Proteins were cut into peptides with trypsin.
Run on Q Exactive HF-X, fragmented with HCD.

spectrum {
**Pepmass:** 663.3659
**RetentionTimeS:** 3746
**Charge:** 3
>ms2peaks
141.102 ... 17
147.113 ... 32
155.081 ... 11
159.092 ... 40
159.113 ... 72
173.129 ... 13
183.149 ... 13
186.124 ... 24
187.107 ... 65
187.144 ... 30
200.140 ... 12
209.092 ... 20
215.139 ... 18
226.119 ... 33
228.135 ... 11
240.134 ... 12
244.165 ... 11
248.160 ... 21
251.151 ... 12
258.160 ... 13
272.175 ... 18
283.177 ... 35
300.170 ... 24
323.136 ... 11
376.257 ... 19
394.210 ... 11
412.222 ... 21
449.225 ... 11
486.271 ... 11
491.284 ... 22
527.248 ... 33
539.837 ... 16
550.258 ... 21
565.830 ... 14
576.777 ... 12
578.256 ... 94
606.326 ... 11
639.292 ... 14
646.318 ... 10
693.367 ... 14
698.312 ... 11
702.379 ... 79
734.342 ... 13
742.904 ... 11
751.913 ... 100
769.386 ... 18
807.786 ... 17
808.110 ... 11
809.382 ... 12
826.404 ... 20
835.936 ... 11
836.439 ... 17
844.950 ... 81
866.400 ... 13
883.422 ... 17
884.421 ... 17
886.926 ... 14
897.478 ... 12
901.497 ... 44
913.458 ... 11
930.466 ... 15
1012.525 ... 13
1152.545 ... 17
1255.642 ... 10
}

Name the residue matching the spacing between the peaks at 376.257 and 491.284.
The gap is 115.027, which matches aspartate (D), residue mass 115.027.

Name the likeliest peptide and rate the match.
SVLWVSADGLRVVDDKTK
Match probability: 0.99
Competing matches: none found

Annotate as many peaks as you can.
* 147.11 = y1
* 159.09 = immonium W
* 159.11 = a2
* 187.11 = b2
* 248.16 = y2
* 272.18 = internal LW-CO
* 300.17 = internal LW
* 376.26 = y3
* 394.21 = y7-NH3^2
* 486.27 = b4
* 491.28 = y4
* 565.83 = y10^2
* 693.37 = y13-H2O^2
* 702.38 = y13^2
* 742.90 = y14-H2O^2
* 751.91 = y14^2
* 836.44 = y15-NH3^2
* 844.95 = y15^2
* 901.50 = y16^2

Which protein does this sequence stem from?
Numb-like protein (Numbl, O08919), residues 116 to 133.